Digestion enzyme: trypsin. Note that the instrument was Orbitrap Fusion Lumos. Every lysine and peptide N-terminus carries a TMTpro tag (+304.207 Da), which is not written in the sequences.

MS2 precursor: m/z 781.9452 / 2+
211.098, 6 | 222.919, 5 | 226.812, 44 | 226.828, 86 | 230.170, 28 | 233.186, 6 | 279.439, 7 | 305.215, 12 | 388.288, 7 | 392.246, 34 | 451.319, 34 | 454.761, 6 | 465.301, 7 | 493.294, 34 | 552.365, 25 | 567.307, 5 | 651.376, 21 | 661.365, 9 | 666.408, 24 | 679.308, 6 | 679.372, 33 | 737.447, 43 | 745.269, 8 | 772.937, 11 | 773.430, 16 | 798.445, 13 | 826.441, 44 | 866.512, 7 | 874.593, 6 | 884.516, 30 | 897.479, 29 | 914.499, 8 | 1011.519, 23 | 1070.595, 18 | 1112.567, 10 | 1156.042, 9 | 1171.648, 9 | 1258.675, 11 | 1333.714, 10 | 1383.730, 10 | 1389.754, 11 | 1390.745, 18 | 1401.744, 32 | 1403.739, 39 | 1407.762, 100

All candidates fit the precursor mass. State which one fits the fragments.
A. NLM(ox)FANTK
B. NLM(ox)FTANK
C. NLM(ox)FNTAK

Answer A: NLM(ox)FANTK.

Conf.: 99%
Labelled peaks:
| m/z | ion |
|---|---|
| 305.215 | cleaved tag |
| 451.319 | y_1 |
| 552.365 | y_2 |
| 651.376 | a_3 |
| 661.365 | b_3-18 |
| 666.408 | y_3 |
| 679.372 | b_3 |
| 737.447 | y_4 |
| 772.937 | precursor-18^2 |
| 773.430 | precursor-17^2 |
| 798.445 | a_4 |
| 826.441 | b_4 |
| 866.512 | y_5-18 |
| 884.516 | y_5 |
| 897.479 | b_5 |
| 1011.519 | b_6 |
| 1112.567 | b_7 |